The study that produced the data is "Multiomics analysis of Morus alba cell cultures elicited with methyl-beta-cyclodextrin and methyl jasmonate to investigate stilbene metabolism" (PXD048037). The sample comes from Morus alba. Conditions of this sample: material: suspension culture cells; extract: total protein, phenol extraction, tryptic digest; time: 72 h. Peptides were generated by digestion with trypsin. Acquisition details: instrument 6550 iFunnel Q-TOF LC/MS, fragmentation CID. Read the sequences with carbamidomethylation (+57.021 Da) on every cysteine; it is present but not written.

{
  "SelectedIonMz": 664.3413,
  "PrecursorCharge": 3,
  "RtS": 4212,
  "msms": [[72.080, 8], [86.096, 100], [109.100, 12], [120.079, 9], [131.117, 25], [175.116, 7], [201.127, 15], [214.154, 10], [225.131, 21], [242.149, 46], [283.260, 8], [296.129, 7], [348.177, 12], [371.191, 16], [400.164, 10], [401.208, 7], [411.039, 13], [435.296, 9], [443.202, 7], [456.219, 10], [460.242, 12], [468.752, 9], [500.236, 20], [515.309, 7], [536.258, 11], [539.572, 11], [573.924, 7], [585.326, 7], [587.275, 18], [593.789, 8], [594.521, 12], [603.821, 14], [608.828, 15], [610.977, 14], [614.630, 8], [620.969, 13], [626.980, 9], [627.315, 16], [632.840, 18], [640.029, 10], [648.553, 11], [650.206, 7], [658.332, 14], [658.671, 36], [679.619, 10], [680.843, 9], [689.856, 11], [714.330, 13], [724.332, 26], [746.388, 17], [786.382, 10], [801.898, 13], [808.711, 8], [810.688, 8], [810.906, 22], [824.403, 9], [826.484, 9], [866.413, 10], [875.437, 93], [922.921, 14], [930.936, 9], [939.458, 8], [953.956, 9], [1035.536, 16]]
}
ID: LQEELDIDVLVHGEPER
Reliability: very strong
Elemental formula: C86H139N23O31
Precursor error: +0.7 ppm
Matched intensity: 56%
Cleavages seen: 11 of 16
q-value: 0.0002
Measured neutral mass: 1990.002 Da
Order not fixed by the main ion series: D6-D8, L10-V11, G13-E14, P15-E16
Assignments:
ion	m/z
y1	175.116
y3	401.208
y5	587.275
y6	724.332
y8++	468.752
y9	1035.536
y12++	689.856
y13++	746.388
y14++	810.906
y15++	875.437
y16++	939.458
b2	242.149
b3	371.191
b4	500.236
y8-NH3++	460.242
y12-H2O++	680.843
y14-H2O++	801.898
y15-H2O++	866.413
y16-NH3++	930.936
b7-NH3	824.403
a2	214.154
p-H2O+++	658.332
p-NH3+++	658.671
immonium V	72.080
immonium L/I	86.096